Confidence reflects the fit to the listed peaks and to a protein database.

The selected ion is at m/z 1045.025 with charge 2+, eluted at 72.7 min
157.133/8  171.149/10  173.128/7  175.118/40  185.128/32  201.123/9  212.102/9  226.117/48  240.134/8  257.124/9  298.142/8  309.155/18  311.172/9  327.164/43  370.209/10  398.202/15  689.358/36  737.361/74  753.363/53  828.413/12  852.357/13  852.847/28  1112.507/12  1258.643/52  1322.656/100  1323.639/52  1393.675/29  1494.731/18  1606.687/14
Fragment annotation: 737.36 [y6], 1112.51 [y9], 1322.66 [y11], 1393.68 [y12], 1494.73 [y13], 185.13 [b2], 370.21 [b4], 1258.64 [y11-CH4SO], 157.13 [a2], 257.12 [internal AAN], 309.16 [internal PQT-H2O], 327.16 [internal PQT], 398.20 [internal PQTA]
Ranking:
1. IAANPQTAPLLM[+15.9949]DPSFMQK, probability 0.70
2. IAANPQTAPLLMDPSFM[+15.9949]QK, probability 0.20
Same sequence; the site is what is uncertain.
Organism: Phaeocystis antarctica | Observed mass: 2088.035 Da

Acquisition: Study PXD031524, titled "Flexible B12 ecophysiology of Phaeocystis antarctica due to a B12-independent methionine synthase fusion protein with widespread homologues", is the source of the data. The material is from Phaeocystis antarctica. Tryptic digests of culture proteins; trap and C18 reverse-phase nano-LC (140 min gradient) on a Q Exactive Orbitrap, data-dependent top-10 MS2, label-free. Proteins were proteolysed with trypsin. Spectra from Q Exactive.